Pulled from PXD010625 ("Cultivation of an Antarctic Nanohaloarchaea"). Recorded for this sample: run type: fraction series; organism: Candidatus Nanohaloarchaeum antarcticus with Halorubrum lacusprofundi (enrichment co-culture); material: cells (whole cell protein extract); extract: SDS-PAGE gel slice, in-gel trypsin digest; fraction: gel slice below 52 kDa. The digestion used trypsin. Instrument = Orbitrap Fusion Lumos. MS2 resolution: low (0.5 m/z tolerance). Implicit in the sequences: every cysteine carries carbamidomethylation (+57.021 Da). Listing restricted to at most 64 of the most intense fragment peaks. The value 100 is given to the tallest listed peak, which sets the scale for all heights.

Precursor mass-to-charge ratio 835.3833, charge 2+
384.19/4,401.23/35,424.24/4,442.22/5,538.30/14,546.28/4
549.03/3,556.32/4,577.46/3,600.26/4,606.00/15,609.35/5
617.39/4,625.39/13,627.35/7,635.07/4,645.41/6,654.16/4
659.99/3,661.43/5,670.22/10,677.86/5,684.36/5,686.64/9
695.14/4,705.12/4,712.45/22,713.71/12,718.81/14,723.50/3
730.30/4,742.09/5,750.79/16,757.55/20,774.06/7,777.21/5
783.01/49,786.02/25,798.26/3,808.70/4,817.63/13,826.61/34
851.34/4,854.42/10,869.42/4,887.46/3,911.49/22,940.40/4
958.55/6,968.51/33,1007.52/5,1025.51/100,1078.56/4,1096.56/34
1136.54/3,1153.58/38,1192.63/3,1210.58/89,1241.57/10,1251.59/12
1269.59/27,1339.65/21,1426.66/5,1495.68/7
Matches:
1. VGSSEGGAGGGAASSHPER - 0.99
Chemical formula: C65H104N24O28
Precursor error: +4.1 ppm
Backbone bonds with an ion: 16 of 18
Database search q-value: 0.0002
Fragment matches: y3-17 (384.19), y3 (401.23), b5-18 (442.22), y4 (538.30), a7 (546.28), y12^2 (549.03), b7-18 (556.32), y13^2 (577.46), y14^2 (606.00), a8 (617.39), y5 (625.39), b8-18 (627.35), b8 (645.41), y15^2 (670.22), b9-18 (684.36), y6 (712.45), y16^2 (713.71), y17^2 (757.55), y18^2 (786.02), p-18^2 (826.61), y8 (854.42), b12-18 (869.42), b12 (887.46), y9 (911.49), b13-18 (940.40), b13 (958.55), y10 (968.51), y11-18 (1007.52), y11 (1025.51), y12-18 (1078.56), y12 (1096.56), y13-17 (1136.54), y13 (1153.58), y14-18 (1192.63), y14 (1210.58), a16 (1241.57), b16-18 (1251.59), b16 (1269.59), y15 (1339.65), y16 (1426.66)